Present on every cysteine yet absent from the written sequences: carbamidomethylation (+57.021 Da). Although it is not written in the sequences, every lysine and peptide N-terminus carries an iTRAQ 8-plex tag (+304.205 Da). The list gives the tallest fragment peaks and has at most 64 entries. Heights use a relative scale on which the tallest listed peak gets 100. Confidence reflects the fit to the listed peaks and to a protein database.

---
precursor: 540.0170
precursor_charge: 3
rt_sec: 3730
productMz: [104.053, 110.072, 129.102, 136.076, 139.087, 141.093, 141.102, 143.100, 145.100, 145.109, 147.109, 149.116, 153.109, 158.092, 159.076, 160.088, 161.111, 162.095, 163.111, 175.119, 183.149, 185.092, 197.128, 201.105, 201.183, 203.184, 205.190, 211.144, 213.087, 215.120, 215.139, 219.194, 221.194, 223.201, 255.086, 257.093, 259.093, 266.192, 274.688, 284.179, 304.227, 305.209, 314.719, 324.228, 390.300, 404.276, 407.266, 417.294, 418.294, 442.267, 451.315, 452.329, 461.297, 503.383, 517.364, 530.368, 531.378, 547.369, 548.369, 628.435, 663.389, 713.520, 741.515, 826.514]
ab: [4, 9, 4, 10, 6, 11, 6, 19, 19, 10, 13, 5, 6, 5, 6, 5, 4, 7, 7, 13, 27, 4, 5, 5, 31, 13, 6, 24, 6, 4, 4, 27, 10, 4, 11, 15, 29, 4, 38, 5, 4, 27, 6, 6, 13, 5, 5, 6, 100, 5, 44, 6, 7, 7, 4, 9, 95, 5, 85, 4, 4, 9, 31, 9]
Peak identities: y1 at 451.315, y2 at 548.369, y2^2+ at 274.688, y3 at 663.389, b1 at 418.294, b2 at 531.378, b3 at 628.435, b4 at 741.515, a1 at 390.300, a2 at 503.383, a4 at 713.520, IP-28 internal at 183.149, DP-28 internal at 185.092, LT-18 internal at 197.128, IP internal at 211.144, DP internal at 213.087, LT internal at 215.139, IPL internal at 324.228, whole tag at 305.209
Rank 1: IIPLLTDPK - 0.99
Mods: only the fixed ones
Calculated mass: 1617.0327 Da
Precursor mass error: -2.1 ppm
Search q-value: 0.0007
From protein: Epoxide hydrolase 1 (EPHX1, P07099)
Location: 160-168
Neutral mass: 1617.029 Da

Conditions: The biological material was derived from Homo sapiens. Recorded for this sample: material: uterosacral ligament connective tissue. Enzyme used for proteolysis: trypsin. Instrument: Q Exactive.